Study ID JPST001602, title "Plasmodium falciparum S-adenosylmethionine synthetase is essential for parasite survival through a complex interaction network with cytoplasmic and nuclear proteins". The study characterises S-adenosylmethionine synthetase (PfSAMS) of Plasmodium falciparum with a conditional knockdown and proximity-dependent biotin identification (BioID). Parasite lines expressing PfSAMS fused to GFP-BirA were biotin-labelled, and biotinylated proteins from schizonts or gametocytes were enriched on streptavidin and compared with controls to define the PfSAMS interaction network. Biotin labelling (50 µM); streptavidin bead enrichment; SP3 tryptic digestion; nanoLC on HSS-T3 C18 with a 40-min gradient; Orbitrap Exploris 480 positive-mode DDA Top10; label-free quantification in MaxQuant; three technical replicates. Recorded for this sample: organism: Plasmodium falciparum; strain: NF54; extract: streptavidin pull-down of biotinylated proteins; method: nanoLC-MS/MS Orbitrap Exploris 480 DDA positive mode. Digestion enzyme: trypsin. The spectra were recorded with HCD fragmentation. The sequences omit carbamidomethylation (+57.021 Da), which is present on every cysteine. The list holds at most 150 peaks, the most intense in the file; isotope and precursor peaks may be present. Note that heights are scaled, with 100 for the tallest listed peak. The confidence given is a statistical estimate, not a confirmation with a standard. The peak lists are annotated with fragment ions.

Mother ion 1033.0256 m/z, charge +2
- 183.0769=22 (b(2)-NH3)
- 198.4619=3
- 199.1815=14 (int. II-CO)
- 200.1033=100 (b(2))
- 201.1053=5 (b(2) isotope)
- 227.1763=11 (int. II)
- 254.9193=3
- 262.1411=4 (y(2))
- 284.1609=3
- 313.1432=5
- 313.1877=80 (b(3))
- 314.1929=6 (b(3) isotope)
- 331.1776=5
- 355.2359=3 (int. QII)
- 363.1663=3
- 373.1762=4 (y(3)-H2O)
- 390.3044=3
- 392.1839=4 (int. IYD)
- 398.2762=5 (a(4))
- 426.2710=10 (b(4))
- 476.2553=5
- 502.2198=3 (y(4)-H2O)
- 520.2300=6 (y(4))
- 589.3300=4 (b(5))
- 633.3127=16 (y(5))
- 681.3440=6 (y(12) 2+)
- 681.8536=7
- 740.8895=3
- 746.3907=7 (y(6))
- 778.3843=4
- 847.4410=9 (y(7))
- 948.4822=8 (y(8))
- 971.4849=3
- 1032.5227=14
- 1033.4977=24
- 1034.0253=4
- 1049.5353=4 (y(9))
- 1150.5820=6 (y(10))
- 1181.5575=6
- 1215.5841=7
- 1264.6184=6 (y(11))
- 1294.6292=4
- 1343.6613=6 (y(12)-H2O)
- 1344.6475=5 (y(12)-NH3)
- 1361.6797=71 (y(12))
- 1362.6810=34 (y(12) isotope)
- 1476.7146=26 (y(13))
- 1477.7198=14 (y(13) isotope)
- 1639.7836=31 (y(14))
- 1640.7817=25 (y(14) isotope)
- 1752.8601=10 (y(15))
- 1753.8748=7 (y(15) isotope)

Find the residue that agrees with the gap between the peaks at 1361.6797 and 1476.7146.
The separation is 115.0349, consistent with aspartate (D) at residue mass 115.0269.

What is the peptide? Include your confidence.
- AQIIYDPNTTTTILEEDK (0.99)

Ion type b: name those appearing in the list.
b2, b3, b4 and b5.

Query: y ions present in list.
y2, y4, y5, y6, y7, y8, y9, y10, y11, y12, y13, y14 and y15.